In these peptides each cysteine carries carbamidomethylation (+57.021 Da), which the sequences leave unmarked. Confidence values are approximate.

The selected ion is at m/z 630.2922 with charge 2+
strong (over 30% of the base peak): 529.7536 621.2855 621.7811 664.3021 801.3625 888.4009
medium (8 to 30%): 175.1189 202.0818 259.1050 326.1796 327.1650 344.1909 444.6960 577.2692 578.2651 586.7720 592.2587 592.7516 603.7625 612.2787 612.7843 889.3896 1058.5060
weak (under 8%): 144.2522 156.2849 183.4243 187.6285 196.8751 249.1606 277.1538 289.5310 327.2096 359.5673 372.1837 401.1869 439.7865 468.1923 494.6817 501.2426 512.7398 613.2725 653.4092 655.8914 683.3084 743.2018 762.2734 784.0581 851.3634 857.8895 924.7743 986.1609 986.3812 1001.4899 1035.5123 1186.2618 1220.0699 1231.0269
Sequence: SNGLSHSWSER
Posterior probability: 99%
PTMs: none
Elemental formula: C52H78N18O19
Mass error: +0.6 ppm
Explained intensity: 66%
Bonds covered: 8 of 10
Precursor neutral mass: 1258.570 Da
Stretches of unproven order: W8-E10
Fragment annotation: 175.1189: y(1); 577.2692: y(4); 664.3021: y(5); 801.3625: y(6); 401.1869: y(6)++; 888.4009: y(7); 444.6960: y(7)++; 1001.4899: y(8); 501.2426: y(8)++; 1058.5060: y(9); 529.7536: y(9)++; 586.7720: y(10)++; 202.0818: b(2); 259.1050: b(3); 372.1837: b(4); 683.3084: b(7); 578.2651: b(6)-H2O; 851.3634: b(8)-H2O; 344.1909: a(4); 621.2855: precursor-H2O++; 621.7811: precursor-NH3++

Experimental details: Sample conditions: run type: standard. Fragment ions were generated by HCD. The sample consists of synthetic peptides.